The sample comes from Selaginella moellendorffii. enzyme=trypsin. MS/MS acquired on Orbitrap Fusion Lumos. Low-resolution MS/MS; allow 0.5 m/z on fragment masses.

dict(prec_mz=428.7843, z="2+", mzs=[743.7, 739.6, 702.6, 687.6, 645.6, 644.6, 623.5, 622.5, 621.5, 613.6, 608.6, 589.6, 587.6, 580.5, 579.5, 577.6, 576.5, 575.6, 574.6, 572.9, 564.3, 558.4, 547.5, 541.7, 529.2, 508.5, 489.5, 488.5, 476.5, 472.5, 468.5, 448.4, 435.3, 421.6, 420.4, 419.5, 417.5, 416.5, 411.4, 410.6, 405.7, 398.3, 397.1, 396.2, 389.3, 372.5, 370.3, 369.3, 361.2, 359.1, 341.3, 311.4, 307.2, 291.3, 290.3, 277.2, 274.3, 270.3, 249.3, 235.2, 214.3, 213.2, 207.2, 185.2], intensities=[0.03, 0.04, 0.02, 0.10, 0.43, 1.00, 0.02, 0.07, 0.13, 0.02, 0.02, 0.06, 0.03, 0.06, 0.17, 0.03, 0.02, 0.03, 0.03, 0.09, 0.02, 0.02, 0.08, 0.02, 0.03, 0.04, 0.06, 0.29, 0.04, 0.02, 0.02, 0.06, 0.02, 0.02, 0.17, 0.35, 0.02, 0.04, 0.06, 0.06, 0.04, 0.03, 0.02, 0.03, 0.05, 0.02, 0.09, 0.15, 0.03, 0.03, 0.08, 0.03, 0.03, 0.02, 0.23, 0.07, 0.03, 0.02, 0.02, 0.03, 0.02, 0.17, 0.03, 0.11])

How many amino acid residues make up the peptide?
A total of 8 residues.

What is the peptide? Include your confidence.
IVGVVTLR
Estimated probability: 95%

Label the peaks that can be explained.
185.2 -> a2; 213.2 -> b2; 341.3 -> a4; 369.3 -> b4; 389.3 -> y3; 419.5 -> precursor-H2O++; 488.5 -> y4; 489.5 -> y4 13C; 587.6 -> y5; 644.6 -> y6; 645.6 -> y6 13C

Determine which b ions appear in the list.
b2 and b4.